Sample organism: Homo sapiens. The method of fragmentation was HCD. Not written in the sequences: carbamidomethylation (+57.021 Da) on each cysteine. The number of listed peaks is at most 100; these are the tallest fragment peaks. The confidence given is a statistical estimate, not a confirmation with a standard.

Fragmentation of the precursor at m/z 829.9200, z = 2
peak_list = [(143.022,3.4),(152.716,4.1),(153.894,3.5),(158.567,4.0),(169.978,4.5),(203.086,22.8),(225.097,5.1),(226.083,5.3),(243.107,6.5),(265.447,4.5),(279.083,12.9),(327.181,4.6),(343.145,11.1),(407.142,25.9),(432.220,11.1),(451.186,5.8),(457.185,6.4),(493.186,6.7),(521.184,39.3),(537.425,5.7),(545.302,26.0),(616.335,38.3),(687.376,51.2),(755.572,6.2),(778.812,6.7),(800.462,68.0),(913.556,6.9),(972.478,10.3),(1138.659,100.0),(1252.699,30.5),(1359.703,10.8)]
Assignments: y3 +QER = 432.220, y4 +L = 545.302, y5 +A = 616.335, y6 +A = 687.376, y7 +L = 800.462, y10 +PQI = 1138.659, y11 +N = 1252.699, b2 +M(+15.99)M = 279.083, b3 +Q = 407.142, b4 +N = 521.184, b3-CH4SO = 343.145, b4-CH4SO = 457.185, a4 = 493.186, int(QN) = 243.107
Peptide call: M(+15.99)MQNPQILAALQER
How sure: leaning, 70%
Close rivals: MM(+15.99)QNPQILAALQER, doubtful, 25%
Protein match: Nucleosome assembly protein 1-like 1 (NAP1L1, P55209)
Residues: 42-55